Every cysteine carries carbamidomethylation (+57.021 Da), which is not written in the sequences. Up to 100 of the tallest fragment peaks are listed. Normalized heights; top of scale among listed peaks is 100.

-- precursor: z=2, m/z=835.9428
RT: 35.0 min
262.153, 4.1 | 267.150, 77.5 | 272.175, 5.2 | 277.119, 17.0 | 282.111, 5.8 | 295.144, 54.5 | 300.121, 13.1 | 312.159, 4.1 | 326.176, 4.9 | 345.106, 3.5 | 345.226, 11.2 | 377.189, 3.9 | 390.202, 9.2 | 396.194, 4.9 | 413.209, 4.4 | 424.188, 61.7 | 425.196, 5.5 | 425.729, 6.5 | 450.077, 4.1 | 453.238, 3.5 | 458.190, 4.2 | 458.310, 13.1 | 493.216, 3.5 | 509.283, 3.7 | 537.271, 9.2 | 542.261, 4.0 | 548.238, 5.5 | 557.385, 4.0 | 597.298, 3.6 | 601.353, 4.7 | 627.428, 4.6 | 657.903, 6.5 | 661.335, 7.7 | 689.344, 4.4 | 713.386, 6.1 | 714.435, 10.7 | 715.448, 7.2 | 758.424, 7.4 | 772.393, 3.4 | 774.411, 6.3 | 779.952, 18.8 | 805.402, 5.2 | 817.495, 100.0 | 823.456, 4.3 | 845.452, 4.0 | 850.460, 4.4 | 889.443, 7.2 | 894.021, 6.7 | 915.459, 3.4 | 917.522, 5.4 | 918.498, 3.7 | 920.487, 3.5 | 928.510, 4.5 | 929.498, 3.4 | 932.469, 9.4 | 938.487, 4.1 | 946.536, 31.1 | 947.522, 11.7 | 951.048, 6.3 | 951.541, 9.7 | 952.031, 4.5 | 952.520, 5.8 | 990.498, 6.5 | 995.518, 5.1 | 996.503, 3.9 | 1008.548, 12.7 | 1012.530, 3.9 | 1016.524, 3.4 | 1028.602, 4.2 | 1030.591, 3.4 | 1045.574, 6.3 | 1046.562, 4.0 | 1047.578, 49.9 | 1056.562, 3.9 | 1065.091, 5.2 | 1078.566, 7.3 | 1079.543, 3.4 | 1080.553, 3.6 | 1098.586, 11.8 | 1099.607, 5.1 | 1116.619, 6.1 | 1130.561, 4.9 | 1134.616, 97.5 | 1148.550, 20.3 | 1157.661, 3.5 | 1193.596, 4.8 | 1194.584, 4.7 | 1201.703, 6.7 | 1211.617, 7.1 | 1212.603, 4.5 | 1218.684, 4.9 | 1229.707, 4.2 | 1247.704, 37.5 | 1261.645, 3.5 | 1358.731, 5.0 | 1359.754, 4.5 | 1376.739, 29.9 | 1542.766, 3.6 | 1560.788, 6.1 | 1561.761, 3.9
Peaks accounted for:
- y3 +LGR, 345.226
- y4 +I, 458.310
- y7 +PYV, 817.495
- y8 +E, 946.536
- y9 +T, 1047.578
- y10 +S, 1134.616
- y11 +L, 1247.704
- y12 +E, 1376.739
- b2 +FF, 295.144
- b3 +E, 424.188
- b4 +L, 537.271
- y12-H2O, 1358.731
- a2, 267.150
- a3, 396.194
- FE internal, 277.119
- FEL internal, 390.202
Shortlist:
#1 FFELSTEPYVILGR [99%]
Modifications: none
Calculated mass: 1669.8716 Da
Explained intensity: 56%
Bonds covered: 8 of 13
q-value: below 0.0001

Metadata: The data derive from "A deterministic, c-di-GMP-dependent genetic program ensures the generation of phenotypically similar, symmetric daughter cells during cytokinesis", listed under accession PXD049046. Taxonomy: Myxococcus xanthus. Proteins were cut into peptides with trypsin. Instrument and fragmentation method: Orbitrap Exploris 480, HCD.